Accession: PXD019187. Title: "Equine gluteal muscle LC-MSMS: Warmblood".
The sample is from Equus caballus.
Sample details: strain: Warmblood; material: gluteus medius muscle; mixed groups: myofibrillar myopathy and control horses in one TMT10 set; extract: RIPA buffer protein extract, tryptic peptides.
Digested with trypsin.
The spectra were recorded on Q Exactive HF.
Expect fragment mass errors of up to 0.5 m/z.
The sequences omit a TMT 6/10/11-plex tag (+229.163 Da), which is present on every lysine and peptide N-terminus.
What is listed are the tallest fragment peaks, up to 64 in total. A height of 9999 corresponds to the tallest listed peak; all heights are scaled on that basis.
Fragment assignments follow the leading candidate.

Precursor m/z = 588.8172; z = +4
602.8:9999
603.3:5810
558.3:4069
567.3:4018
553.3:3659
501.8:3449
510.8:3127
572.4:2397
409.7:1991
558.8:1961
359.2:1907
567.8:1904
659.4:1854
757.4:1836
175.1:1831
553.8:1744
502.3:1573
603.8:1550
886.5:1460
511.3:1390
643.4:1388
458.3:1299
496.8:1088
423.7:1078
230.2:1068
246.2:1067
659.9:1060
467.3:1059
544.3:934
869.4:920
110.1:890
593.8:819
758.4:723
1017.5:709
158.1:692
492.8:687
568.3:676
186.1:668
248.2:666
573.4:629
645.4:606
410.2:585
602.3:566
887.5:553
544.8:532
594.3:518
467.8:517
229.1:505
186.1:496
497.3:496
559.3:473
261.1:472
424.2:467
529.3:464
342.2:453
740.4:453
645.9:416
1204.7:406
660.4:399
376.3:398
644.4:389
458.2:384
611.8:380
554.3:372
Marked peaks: y1 +R = 175.1 | y7(2+) = 424.2 | y8(2+) +S = 467.8 | y9(2+) +S = 510.8 | y10(2+) +L = 567.3 | y11(2+) +A = 602.8 | b3(2+) +ASA = 230.2 | b4 +L = 572.4 | b5 +A = 643.4 | y1-17 = 158.1 | y9-18(2+) = 502.3 | y10-18(2+) = 558.8 | y17-18(2+) = 1017.5 | a4 = 544.3 | b4 13C = 573.4 | b5 13C = 644.4
ID: ASALAKFALSSNSQDEVR
Est. probability: 80%
Other contenders: something else, probability 20%